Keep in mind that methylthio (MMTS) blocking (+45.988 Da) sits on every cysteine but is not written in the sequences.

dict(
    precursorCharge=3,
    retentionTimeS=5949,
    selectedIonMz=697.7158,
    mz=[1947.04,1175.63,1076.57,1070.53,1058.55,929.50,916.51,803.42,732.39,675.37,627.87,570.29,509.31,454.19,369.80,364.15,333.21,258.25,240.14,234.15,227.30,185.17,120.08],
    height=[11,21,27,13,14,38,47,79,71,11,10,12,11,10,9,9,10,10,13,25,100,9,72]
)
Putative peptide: EKGVLSVSEFVLAGDNLVSK
ID confidence: 0.90
Also possible: n/a
Matched intensity: 71%
Bonds covered: 8 of 19
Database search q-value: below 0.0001
Neutral mass: 2090.126 Da
Ion assignments:
120.08 imm F
234.15 y2
240.14 b2-H2O
333.21 y3
364.15 int(SEF)
509.31 b5-H2O
675.37 y6
732.39 y7
803.42 y8
916.51 y9
929.50 b9
1058.55 b10-H2O
1076.57 b10
1175.63 b11

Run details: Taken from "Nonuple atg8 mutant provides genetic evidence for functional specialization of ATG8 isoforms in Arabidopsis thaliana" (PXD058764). The sample was obtained from Arabidopsis thaliana. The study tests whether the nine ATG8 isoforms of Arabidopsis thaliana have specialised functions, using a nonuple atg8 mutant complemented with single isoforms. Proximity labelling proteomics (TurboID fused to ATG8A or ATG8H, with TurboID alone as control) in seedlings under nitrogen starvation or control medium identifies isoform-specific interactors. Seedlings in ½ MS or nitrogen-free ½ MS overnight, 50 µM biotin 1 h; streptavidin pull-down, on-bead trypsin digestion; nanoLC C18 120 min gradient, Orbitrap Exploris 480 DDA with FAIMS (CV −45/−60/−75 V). The sample: strain: Col-0; material: seedlings, 7-day-old; extract: streptavidin pull-down of biotinylated proteins, on-bead trypsin digest. The protein sample was treated with trypsin for digestion. Instrument: Orbitrap Exploris 480 (fragmentation by HCD).